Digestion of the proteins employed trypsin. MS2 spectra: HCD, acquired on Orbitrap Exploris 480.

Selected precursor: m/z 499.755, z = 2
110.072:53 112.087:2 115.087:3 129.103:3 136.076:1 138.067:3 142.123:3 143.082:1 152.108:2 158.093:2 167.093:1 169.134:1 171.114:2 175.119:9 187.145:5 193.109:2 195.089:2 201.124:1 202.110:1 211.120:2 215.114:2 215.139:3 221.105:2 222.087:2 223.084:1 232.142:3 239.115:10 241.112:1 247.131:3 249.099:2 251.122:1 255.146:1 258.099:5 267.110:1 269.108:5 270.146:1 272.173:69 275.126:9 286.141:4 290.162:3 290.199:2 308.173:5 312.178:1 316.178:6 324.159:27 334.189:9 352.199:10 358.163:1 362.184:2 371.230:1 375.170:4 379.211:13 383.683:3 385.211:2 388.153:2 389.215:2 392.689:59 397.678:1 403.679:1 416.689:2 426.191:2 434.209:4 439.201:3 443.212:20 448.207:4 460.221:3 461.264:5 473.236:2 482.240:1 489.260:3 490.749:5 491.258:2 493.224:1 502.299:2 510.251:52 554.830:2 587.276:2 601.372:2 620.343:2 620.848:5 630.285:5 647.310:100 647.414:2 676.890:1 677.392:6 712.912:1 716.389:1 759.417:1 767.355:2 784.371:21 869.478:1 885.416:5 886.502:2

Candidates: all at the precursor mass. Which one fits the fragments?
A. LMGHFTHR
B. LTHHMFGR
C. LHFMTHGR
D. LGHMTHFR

Candidate B. Count the b and y ions that match: 4 for A, 13 for B, 5 for C and 5 for D.

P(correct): 0.99
Explained peaks: 175.119: y1 | 232.142: y2 | 379.211: y3 | 510.251: y4 | 647.310: y5 | 324.159: y5++ | 784.371: y6 | 392.689: y6++ | 885.416: y7 | 443.212: y7++ | 215.139: b2 | 352.199: b3 | 489.260: b4 | 158.093: y1-NH3 | 215.114: y2-NH3 | 362.184: y3-NH3 | 493.224: y4-NH3 | 630.285: y5-NH3 | 434.209: y7-H2O++ | 334.189: b3-H2O | 187.145: a2 | 461.264: a4 | 490.749: parent-H2O++ | 211.120: int(TH-CO) | 221.105: int(TH-H2O) | 239.115: int(TH) | 241.112: int(HM-CO) | 247.131: int(HH-CO) | 269.108: int(HM) | 275.126: int(HH) | 110.072: imm. H | 112.087: imm. R-NH3